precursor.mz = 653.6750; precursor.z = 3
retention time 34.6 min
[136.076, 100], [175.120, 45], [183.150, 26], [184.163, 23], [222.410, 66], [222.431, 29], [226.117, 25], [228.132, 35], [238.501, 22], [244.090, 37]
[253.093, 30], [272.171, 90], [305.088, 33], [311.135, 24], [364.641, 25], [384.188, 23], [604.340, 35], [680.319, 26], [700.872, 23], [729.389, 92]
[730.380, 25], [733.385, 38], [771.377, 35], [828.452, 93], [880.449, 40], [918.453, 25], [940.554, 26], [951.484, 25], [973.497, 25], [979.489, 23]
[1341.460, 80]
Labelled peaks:
136.076,immonium Y
175.120,y1
272.171,y2
384.188,y3-NH3
729.389,y6
771.377,b7
828.452,y7
880.449,y15²⁺
918.453,b8
Match: KAHGDVYFNVVSLQEPR (prob. 0.90)
Mods: none; Elemental formula: C88H135N25O26; Intensity explained: 44%; Measured neutral mass: 1958.003 Da; Stretches of unproven order: K1-A2, H3-Y7, N9-V10, S12-E15

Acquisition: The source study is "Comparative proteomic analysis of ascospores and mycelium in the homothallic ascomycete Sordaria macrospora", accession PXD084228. The sample analysed here came from Sordaria macrospora. Sample conditions: genotype: wild type; medium: SWG medium. The digestion used trypsin. Acquisition details: instrument Q Exactive HF, fragmentation HCD.